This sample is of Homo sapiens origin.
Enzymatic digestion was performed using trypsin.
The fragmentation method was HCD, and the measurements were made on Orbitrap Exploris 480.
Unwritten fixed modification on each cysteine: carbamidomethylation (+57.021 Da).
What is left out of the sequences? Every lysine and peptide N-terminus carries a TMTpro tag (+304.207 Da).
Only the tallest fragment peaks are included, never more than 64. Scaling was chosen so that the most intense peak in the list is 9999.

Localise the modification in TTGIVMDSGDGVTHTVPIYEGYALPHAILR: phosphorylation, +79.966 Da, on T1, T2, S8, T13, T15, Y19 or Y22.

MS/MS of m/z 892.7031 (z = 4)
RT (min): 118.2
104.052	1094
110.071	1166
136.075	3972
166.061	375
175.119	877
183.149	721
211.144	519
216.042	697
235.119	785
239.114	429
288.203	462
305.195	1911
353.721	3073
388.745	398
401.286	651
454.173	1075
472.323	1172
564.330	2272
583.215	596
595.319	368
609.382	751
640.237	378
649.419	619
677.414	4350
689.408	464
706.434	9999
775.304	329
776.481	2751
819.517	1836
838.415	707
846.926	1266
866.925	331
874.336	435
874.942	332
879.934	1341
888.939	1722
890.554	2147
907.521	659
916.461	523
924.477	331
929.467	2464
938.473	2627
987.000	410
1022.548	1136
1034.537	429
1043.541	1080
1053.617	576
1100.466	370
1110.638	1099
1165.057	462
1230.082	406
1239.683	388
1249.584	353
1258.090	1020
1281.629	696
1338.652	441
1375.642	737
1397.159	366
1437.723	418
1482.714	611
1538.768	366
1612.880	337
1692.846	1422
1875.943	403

Supporting ion data: y9 at 1053.617, y10 at 1110.638 and b21^2+ at 1258.090. Fit: Y19, not Y22. Ion(s) y14^2+ at 846.926, b15^2+ at 888.939 and y14 at 1692.846: match for Y19, no match for T15. The evidence from b15^2+ at 888.939, b16^2+ at 938.473 and y14 at 1692.846 fits Y19 and not T13. site: Y19 | peptide: TTGIVMDSGDGVTHTVPIY(ph)EGYALPHAILR.

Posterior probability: 0.99
Fragment annotation: 104.052 = immonium M, 110.071 = immonium H, 136.075 = immonium Y, 175.119 = y1, 183.149 = int. PI-CO, 211.144 = int. PI, 216.042 = immonium Y(ph), 235.119 = int. PH, 239.114 = int. TH, 288.203 = y2, 305.195 = y5^2+, 353.721 = y6^2+, 401.286 = y3, 454.173 = int. PIY(ph), 472.323 = y4, 564.330 = b3, 583.215 = int. PIY(ph)E, 609.382 = y5, 640.237 = int. PIY(ph)EG, 649.419 = a4, 677.414 = b4, 689.408 = y6-NH3, 706.434 = y6, 776.481 = b5, 819.517 = y7, 838.415 = b14^2+, 846.926 = y14^2+, 879.934 = b15-H2O^2+, 888.939 = b15^2+, 890.554 = y8, 907.521 = b6, 929.467 = b16-H2O^2+, 938.473 = b16^2+, 987.000 = b17^2+, 1022.548 = b7, 1034.537 = b18-H2O^2+, 1043.541 = b18^2+, 1053.617 = y9, 1110.638 = y10, 1165.057 = b19^2+, 1239.683 = y11, 1258.090 = b21^2+, 1281.629 = b10, 1338.652 = b11, 1437.723 = b12, 1482.714 = y12, 1538.768 = b13, 1692.846 = y14, 1875.943 = b16